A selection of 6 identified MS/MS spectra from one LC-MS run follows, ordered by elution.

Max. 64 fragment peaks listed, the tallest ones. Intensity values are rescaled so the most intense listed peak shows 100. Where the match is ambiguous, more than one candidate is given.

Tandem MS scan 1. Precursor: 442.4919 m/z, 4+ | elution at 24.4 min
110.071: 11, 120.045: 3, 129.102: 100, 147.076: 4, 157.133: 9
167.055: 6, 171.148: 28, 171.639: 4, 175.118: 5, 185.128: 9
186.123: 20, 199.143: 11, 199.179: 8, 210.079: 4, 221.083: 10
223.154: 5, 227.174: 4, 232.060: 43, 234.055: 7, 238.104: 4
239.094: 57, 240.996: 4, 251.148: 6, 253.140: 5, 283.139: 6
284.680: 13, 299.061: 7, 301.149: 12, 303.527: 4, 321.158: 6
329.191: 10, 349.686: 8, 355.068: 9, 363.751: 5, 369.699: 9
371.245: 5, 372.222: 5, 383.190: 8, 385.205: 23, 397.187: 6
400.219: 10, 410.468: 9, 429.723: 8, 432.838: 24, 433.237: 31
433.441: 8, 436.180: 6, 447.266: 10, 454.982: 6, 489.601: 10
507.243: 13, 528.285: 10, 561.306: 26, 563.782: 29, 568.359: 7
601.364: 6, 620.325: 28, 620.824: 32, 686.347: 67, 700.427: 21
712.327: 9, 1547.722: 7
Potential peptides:
#1 (carb)-EVKKIIEDAHNSGRK [95%]
Mods: carbamylation on the N-terminus; Elemental formula: C74H127N25O25; Protein's organism: Homo sapiens; Measured neutral mass: 1765.938 Da; Stretches of unproven order: E1-K3, E7-D8, S12-K15
Fragment matches:
| m/z | ion |
|---|---|
| 129.102 | y1-H2O |
| 620.824 | y11^2+ M+1 |
| 563.782 | y10^2+ |
| 620.325 | y11^2+ |
| 561.306 | y5 |
| 385.205 | y7^2+ |
| 507.243 | y9^2+ |
| 110.071 | imm(H) |
| 447.266 | y4 |
| 400.219 | b3 |
| 349.686 | y6^2+ |
| 383.190 | b3-NH3 |
| 372.222 | a3 |

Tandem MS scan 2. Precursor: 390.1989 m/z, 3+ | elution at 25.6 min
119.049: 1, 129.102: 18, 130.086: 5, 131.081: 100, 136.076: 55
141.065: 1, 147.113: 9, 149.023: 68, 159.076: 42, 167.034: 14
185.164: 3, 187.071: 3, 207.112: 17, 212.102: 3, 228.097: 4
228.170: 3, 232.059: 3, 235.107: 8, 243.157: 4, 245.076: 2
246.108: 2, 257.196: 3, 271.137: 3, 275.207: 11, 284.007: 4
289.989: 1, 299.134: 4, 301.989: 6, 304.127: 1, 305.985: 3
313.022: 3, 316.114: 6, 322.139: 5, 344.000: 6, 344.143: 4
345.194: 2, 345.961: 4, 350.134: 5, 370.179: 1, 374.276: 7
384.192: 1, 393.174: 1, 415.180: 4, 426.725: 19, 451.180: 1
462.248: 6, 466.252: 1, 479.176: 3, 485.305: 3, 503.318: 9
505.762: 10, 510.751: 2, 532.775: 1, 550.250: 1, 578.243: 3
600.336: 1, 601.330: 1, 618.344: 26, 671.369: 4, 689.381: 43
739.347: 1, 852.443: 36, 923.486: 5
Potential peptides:
#1 SASAYADEVKK [99%]
Mods: none; Elemental formula: C50H81N13O19; Protein's organism: Homo sapiens; Measured neutral mass: 1167.575 Da; Stretches of unproven order: S1-A2
Fragment matches:
| m/z | ion |
|---|---|
| 131.081 | a2 |
| 136.076 | imm(Y) |
| 689.381 | y6 |
| 159.076 | b2 |
| 852.443 | y7 |
| 618.344 | y5 |
| 426.725 | y7^2+ |
| 129.102 | y1-H2O |
| 207.112 | int(AY-CO) |
| 275.207 | y2 |
| 505.762 | y9^2+ |
| 503.318 | y4 |
| 147.113 | y1 |
| 235.107 | int(AY) |
| 374.276 | y3 |
| 316.114 | int(ADE) |
| 462.248 | y8^2+ |
| 322.139 | int(SAY) |
| 130.086 | y1-NH3 |
| 923.486 | y8 |
| 350.134 | int(YAD) |
| 415.180 | int(ADEV) |
| 243.157 | y4-H2O^2+ |
| 228.097 | b3-H2O |
| 344.143 | int(DEV) |
| 299.134 | b4-H2O |
| 671.369 | y6-H2O |
| 479.176 | int(YADE) |
| 228.170 | int(VK) |
| 485.305 | y4-H2O |
| 187.071 | int(AD) |
| 257.196 | y2-H2O |
| 246.108 | b3 |
| 345.194 | y6^2+ |
| 245.076 | int(DE) |
| 600.336 | y5-H2O |
| 384.192 | parent-H2O^3+ |
| 304.127 | int(SAY-H2O) |
| 141.065 | b2-H2O |
| 393.174 | int(ASAY) |

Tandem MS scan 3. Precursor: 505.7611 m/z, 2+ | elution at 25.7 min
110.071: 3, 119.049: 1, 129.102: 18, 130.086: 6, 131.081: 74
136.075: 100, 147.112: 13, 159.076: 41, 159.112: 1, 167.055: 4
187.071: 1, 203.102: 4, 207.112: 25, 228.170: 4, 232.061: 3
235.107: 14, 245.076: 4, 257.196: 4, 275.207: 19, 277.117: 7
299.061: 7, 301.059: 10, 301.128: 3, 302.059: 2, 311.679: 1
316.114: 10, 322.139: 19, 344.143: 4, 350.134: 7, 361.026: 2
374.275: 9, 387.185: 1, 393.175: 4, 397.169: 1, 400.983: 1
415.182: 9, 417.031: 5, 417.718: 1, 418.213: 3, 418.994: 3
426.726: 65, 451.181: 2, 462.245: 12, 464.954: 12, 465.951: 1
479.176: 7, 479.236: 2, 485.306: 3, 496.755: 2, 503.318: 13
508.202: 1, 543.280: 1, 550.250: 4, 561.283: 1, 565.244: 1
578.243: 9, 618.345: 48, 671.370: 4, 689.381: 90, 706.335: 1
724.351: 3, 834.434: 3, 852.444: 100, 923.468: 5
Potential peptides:
#1 SAYADEVKK [99%]
Mods: none; Elemental formula: C44H71N11O16; Protein's organism: Homo sapiens; Measured neutral mass: 1009.508 Da; Stretches of unproven order: none
Fragment matches:
| m/z | ion |
|---|---|
| 852.444 | y7 |
| 136.075 | imm(Y) |
| 689.381 | y6 |
| 131.081 | a2 |
| 426.726 | y7^2+ |
| 618.345 | y5 |
| 159.076 | b2 |
| 207.112 | int(AY-CO) |
| 322.139 | b3 |
| 275.207 | y2 |
| 129.102 | y1-H2O |
| 235.107 | int(AY) |
| 503.318 | y4 |
| 147.112 | y1 |
| 462.245 | y8^2+ |
| 316.114 | int(ADE) |
| 374.275 | y3 |
| 415.182 | int(ADEV) |
| 350.134 | int(YAD) |
| 479.176 | int(YADE) |
| 130.086 | y1-NH3 |
| 245.076 | int(DE) |
| 344.143 | int(DEV) |
| 228.170 | int(VK) |
| 671.370 | y6-H2O |
| 393.175 | b4 |
| 257.196 | y2-H2O |
| 418.213 | y7-NH3^2+ |
| 834.434 | y7-H2O |
| 485.306 | y4-H2O |
| 496.755 | parent-H2O^2+ |
| 508.202 | b5 |
| 417.718 | y7-H2O^2+ |
| 187.071 | int(AD) |

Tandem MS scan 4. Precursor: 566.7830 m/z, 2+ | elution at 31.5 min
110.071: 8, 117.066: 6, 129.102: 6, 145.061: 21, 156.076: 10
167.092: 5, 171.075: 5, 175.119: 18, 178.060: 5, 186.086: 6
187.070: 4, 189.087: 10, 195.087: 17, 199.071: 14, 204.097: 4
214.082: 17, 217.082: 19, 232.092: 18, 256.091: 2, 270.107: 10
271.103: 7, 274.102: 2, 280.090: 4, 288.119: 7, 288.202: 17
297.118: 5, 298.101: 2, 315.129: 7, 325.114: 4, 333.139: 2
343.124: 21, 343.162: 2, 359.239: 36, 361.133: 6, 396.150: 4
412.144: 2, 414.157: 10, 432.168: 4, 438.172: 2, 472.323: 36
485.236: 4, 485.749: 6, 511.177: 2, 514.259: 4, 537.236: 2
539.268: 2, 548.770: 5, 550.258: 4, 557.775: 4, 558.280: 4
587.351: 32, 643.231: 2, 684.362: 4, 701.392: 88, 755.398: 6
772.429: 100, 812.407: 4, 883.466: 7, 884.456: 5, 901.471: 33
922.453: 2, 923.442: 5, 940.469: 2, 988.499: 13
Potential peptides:
#1 SGSEANDLALR [99%]
Mods: none; Elemental formula: C45H77N15O19; Measured neutral mass: 1131.551 Da; Stretches of unproven order: S1-G2
Fragment matches:
| m/z | ion |
|---|---|
| 772.429 | y7 |
| 701.392 | y6 |
| 472.323 | y4 |
| 359.239 | y3 |
| 901.471 | y8 |
| 587.351 | y5 |
| 145.061 | b2 |
| 343.124 | b4-H2O |
| 217.082 | int(SE) |
| 232.092 | b3 |
| 175.119 | y1 |
| 214.082 | b3-H2O |
| 288.202 | y2 |
| 199.071 | int(SE-H2O) |
| 988.499 | y9 |
| 189.087 | int(SE-CO) |
| 270.107 | int(SEA-H2O) |
| 414.157 | b5-H2O |
| 288.119 | int(SEA) |
| 315.129 | int(EAN) |
| 883.466 | y8-H2O |
| 186.086 | int(AN) |
| 361.133 | b4 |
| 485.749 | y9-H2O^2+ |
| 755.398 | y7-NH3 |
| 117.066 | a2 |
| 297.118 | int(EAN-H2O) |
| 558.280 | parent-H2O^2+ M+1 |
| 204.097 | a3 |
| 432.168 | b5 |
| 557.775 | parent-H2O^2+ |
| 684.362 | y6-NH3 |
| 514.259 | y10-H2O^2+ |
| 256.091 | int(GSE-H2O) |
| 343.162 | int(NDL) |
| 643.231 | b7-H2O |
| 333.139 | a4 |
| 274.102 | int(GSE) |

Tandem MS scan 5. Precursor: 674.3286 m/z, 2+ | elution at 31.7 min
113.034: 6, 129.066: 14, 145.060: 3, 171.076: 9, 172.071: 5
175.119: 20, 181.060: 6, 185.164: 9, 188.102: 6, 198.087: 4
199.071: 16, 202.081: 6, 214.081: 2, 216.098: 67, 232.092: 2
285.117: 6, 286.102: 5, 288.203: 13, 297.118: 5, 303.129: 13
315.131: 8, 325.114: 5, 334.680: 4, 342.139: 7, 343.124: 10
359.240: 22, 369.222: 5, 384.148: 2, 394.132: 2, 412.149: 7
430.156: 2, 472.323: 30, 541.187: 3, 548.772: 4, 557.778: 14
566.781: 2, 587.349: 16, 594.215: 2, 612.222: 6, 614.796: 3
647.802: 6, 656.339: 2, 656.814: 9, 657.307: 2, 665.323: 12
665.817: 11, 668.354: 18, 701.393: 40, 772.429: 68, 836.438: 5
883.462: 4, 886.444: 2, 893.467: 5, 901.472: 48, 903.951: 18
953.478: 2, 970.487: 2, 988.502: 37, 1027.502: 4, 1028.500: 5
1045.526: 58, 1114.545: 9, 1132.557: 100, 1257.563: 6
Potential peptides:
#1 TNSGSEANDLALR [99%]
Mods: none; Elemental formula: C53H90N18O23; Protein's organism: Homo sapiens; Measured neutral mass: 1346.643 Da; Stretches of unproven order: T1-N2
Fragment matches:
| m/z | ion |
|---|---|
| 1132.557 | y11 |
| 772.429 | y7 |
| 216.098 | b2 |
| 1045.526 | y10 |
| 901.472 | y8 |
| 701.393 | y6 |
| 988.502 | y9 |
| 472.323 | y4 |
| 359.240 | y3 |
| 175.119 | y1 |
| 199.071 | b2-NH3 |
| 587.349 | y5 |
| 557.778 | y11-H2O^2+ |
| 288.203 | y2 |
| 303.129 | b3 |
| 665.323 | parent-H2O^2+ |
| 665.817 | parent-NH3^2+ |
| 343.124 | b4-NH3 |
| 1114.545 | y11-H2O |
| 315.131 | int(EAN) |
| 342.139 | b4-H2O |
| 188.102 | a2 |
| 285.117 | b3-H2O |
| 202.081 | int(NS) |
| 1028.500 | y10-NH3 |
| 286.102 | b3-NH3 |
| 297.118 | int(EAN-H2O) |
| 883.462 | y8-H2O |
| 198.087 | b2-H2O |
| 614.796 | y12-H2O^2+ |
| 145.060 | int(SG) |
| 566.781 | y11^2+ |
| 214.081 | int(SGS-H2O) |
| 430.156 | b5-NH3 |
| 970.487 | y9-H2O |
| 232.092 | int(SGS) |

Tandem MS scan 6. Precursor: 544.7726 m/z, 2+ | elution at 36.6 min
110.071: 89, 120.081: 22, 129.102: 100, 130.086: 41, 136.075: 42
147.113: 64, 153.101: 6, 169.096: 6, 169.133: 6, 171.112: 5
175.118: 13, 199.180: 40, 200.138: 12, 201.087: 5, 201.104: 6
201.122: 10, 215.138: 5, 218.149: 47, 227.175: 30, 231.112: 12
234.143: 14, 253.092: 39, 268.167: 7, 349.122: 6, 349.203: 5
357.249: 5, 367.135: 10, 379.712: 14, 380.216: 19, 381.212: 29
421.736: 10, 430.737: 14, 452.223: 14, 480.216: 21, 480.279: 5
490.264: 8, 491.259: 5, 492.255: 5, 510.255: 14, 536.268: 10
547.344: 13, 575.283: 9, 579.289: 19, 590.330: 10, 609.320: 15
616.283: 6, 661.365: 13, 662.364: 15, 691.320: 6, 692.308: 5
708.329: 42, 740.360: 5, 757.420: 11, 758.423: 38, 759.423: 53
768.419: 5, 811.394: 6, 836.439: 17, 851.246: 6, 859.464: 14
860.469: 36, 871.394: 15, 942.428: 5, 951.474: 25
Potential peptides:
#1 HDNIVEYAK [99%]
Mods: none; Elemental formula: C48H73N13O16; Protein's organism: Homo sapiens; Measured neutral mass: 1087.531 Da; Stretches of unproven order: none
Fragment matches:
| m/z | ion |
|---|---|
| 129.102 | y1-H2O |
| 110.071 | imm(H) |
| 147.113 | y1 |
| 218.149 | y2 |
| 136.075 | imm(Y) |
| 708.329 | b6 |
| 130.086 | y1-NH3 |
| 253.092 | b2 |
| 381.212 | y3 |
| 951.474 | y8 |
| 480.216 | b4 |
| 579.289 | b5 |
| 871.394 | b7 |
| 609.320 | y5 |
| 452.223 | a4 |
| 510.255 | y4 |
| 200.138 | y2-H2O |
| 201.122 | y2-NH3 |
| 367.135 | b3 |
| 349.122 | b3-H2O |
| 942.428 | b8 |

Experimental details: Sampled organism(s): Homo sapiens. Note that fragmentation was by HCD.